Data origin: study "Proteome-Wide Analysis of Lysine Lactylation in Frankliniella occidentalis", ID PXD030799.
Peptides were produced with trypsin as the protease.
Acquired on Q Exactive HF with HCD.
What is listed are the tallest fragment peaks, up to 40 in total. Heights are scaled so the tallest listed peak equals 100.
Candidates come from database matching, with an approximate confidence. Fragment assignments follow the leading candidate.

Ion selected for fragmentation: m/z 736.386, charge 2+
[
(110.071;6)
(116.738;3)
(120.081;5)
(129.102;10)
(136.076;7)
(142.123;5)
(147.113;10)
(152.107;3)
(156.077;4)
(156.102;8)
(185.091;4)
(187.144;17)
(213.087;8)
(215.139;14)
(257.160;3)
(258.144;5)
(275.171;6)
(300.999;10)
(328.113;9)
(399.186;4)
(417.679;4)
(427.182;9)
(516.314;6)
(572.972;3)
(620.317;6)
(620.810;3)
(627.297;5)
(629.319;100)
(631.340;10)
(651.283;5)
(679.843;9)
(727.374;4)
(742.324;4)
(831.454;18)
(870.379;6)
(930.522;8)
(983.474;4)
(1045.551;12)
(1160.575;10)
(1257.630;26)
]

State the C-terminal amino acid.
Lysine, K.

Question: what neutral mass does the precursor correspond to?
The expression (m/z − 1.00728) × 2 evaluates to 1470.757 Da.

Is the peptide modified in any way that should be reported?
Yes, this peptide carries lactylation on K7.

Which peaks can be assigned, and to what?
147.11 → y1
275.17 → y2
516.31 → y4
631.34 → y5
831.45 → y6
930.52 → y7
1045.55 → y8
1160.58 → y9
1257.63 → y10
629.32 → y10++
679.84 → y11++
215.14 → b2
129.10 → y1-H2O
257.16 → y2-H2O
258.14 → y2-NH3
620.32 → y10-H2O++
620.81 → y10-NH3++
187.14 → a2
727.37 → parent-H2O++
185.09 → int PD-CO
213.09 → int PD
328.11 → int PDD
427.18 → int PDDV
627.30 → int PDDVK[+72.0211]
742.32 → int PDDVK[+72.0211]D

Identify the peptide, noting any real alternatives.
LTPDDVK[+72.0211]DQIQK, 0.90